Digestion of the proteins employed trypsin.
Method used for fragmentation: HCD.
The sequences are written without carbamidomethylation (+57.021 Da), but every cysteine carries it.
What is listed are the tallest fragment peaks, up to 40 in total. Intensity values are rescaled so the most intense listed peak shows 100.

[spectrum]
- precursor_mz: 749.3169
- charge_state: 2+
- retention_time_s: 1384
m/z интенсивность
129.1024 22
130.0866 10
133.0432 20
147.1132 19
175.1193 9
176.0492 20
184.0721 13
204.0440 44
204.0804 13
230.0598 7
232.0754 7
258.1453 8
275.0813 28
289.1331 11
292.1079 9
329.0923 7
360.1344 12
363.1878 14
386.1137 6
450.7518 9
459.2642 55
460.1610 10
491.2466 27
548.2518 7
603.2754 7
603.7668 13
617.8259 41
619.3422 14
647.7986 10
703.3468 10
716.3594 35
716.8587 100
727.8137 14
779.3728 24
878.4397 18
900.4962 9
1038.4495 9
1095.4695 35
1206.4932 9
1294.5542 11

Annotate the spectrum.
m/z 147.1132: y1 +K
m/z 363.1878: y3 +SE
m/z 491.2466: y5 +GA
m/z 619.3422: y6 +K
m/z 779.3728: y7 +C
m/z 878.4397: y8 +V
m/z 548.2518: y10++ +GC
m/z 647.7986: y12++ +AQ
m/z 204.0440: b1 +(+43.01)-C
m/z 275.0813: b2 +A
m/z 460.1610: b4 +QG
m/z 129.1024: y1-H2O
m/z 130.0866: y1-NH3
m/z 258.1453: y2-H2O
m/z 603.2754: y11-H2O++
m/z 603.7668: y11-NH3++
m/z 386.1137: b3-NH3
m/z 176.0492: a1
m/z 133.0432: imm. C(cam)

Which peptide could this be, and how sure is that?
(+43.01)-CAQGCVCKGASEK - 0.99

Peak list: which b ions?
b1, b2 and b4.

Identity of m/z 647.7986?
The ion at m/z 647.7986 is y12++, corresponding to the last 12 residues (AQGCVCKGASEK), charge 2+.